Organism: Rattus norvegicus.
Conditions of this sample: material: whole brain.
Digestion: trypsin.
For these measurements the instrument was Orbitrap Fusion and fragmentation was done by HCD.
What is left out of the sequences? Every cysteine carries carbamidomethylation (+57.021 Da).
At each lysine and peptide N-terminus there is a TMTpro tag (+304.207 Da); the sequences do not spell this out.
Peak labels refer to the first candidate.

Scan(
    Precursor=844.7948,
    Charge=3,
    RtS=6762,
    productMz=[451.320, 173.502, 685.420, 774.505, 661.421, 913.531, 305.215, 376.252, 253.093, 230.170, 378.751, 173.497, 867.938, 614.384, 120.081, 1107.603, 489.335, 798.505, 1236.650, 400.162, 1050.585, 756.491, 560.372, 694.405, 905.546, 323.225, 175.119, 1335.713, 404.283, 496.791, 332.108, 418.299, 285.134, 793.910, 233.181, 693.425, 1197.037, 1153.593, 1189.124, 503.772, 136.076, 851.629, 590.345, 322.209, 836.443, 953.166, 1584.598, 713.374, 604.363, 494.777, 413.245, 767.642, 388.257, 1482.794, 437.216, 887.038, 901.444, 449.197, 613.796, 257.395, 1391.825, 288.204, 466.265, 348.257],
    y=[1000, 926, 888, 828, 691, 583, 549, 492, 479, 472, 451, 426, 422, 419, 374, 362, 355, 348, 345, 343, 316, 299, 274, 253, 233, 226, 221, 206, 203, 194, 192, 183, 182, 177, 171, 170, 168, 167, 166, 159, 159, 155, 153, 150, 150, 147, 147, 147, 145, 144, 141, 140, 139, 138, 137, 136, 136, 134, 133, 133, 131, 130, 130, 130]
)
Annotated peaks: 451.32 -> y1 +K, 614.38 -> y2 +Y, 685.42 -> y3 +A, 798.51 -> y4 +I, 913.53 -> y5 +D, 1050.59 -> y6 +H, 376.25 -> b1 +A, 489.34 -> b2 +I, 560.37 -> b3 +A, 661.42 -> b4 +T, 774.51 -> b5 +L, 905.55 -> b6 +M, 1107.60 -> b8 +SD, 1236.65 -> b9 +E, 1335.71 -> b10 +V, 1482.79 -> b11 +F, 867.94 -> b13^2+ +HD, 756.49 -> b5-18, 348.26 -> a1, 253.09 -> int(HD), 285.13 -> int(FH), 332.11 -> int(SDE), 400.16 -> int(FHD), 437.22 -> int(HDIA), 120.08 -> imm(F), 136.08 -> imm(Y), 305.22 -> whole tag
Peptide matches:
1. AIATLMSDEVFHDIAYK (firm, 99%)
Mods: only the fixed ones; Chemical formula: C103[13C]14H184N22[15N]4O33S; Precursor error: +1.4 ppm; Share of listed intensity explained: 59%; Observed mass: 2531.363 Da; Order not fixed by the main ion series: S7-D8